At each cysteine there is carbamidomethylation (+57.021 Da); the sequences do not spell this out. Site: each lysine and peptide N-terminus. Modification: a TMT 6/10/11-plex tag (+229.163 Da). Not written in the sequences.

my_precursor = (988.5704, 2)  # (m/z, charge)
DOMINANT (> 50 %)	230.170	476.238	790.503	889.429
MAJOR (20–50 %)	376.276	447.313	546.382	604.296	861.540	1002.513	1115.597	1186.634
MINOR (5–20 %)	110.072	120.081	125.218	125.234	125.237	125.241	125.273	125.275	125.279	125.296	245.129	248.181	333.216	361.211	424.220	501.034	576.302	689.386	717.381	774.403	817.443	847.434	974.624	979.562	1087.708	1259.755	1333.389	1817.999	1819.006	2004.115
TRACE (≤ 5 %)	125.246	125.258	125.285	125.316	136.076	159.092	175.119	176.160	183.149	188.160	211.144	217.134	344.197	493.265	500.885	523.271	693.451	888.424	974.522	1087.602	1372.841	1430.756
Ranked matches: {"MDQLGDILAPFVAK": "99%"}
Modifications: only the fixed ones
Monoisotopic mass: 1975.1218 Da
Bond coverage: 13 of 13
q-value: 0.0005
Source protein: Apolipoprotein Eb (apoeb, A0A8C4ZH36)
Taxon: Gadus morhua
Ion assignments:
m/z 376.276: y1
m/z 447.313: y2
m/z 546.382: y3
m/z 693.451: y4
m/z 790.503: y5
m/z 861.540: y6
m/z 974.624: y7
m/z 1087.708: y8
m/z 1259.755: y10
m/z 1372.841: y11
m/z 361.211: b1
m/z 476.238: b2
m/z 604.296: b3
m/z 717.381: b4
m/z 774.403: b5
m/z 889.429: b6
m/z 1002.513: b7
m/z 1115.597: b8
m/z 1186.634: b9
m/z 1430.756: b11
m/z 333.216: a1
m/z 576.302: a3
m/z 689.386: a4
m/z 974.522: a7
m/z 1087.602: a8
m/z 979.562: parent-H2O(2+)
m/z 217.134: internal-PF-CO
m/z 245.129: internal-PF
m/z 344.197: internal-PFV
m/z 120.081: imm(F)
m/z 230.170: whole tag

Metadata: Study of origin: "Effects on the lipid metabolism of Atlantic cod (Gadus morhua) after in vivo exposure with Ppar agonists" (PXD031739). Species of origin: Gadus morhua. For digestion, trypsin was used. Mass spectrometer: Q Exactive. Fragmentation method: HCD.